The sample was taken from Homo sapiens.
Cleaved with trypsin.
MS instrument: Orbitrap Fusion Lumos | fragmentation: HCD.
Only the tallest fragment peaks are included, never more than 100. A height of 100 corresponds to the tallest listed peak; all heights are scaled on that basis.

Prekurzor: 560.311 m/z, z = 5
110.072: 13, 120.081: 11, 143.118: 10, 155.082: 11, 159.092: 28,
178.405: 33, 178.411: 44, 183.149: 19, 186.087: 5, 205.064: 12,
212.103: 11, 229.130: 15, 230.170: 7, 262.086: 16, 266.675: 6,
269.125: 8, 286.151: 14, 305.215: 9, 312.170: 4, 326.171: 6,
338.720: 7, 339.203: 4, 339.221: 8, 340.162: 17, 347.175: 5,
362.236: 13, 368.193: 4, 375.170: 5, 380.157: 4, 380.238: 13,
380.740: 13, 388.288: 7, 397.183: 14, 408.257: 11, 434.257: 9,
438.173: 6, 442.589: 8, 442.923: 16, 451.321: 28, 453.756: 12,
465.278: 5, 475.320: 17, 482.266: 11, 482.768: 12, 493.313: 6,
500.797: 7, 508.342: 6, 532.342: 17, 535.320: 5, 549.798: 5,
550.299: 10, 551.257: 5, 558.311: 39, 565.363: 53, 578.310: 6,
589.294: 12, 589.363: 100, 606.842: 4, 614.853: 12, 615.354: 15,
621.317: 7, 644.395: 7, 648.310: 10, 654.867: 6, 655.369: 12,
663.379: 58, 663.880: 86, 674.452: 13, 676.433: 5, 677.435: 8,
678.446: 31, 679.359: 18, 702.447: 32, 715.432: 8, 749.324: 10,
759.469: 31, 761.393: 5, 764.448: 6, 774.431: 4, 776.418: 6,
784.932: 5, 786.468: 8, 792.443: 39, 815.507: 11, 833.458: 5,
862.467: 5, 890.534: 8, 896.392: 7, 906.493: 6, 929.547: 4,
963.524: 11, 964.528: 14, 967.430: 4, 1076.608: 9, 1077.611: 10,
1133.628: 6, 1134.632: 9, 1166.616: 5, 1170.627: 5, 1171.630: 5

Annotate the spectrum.
451.321 → y1+
565.363 → y2+
678.446 → y3+
815.507 → y4+
408.257 → y4++
929.547 → y5+
465.278 → y5++
500.797 → y6++
558.311 → y7++
614.853 → y8++
663.379 → y9++
442.589 → y9+++
362.236 → b1+
475.320 → b2+
532.342 → b3+
589.363 → b4+
702.447 → b5+
759.469 → b6+
963.524 → b8+
1076.608 → b9+
1133.628 → b10+
549.798 → y7-NH3++
654.867 → y9-NH3++
674.452 → a5+
212.103 → int. GPG
262.086 → int. GM(ox)G
269.125 → int. GPGG
326.171 → int. PID
339.203 → int. QPI
340.162 → int. PGGQ
375.170 → int. GIGM(ox)
438.173 → int. DANH
550.299 → int. PGGQPI
648.310 → int. PIDANH
110.072 → imm(H)
305.215 → cleaved tag
615.354 → y8++ M+1
663.880 → y9++ M+1
964.528 → b8+ M+1
1077.611 → b9+ M+1

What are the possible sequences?
(tmtpro)-GLGGIGM(ox)GLGPGGQPIDANHLNK(tmtpro)
ID confidence: 0.99

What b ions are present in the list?
b1, b2, b3, b4, b5, b6, b8, b9 and b10.

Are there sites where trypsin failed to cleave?
There are none.

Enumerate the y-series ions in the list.
y1, y2, y3, y4, y5, y6, y7, y8 and y9.

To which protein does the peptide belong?
Heterogeneous nuclear ribonucleoprotein M (HNRNPM, P52272), residues 300 to 322.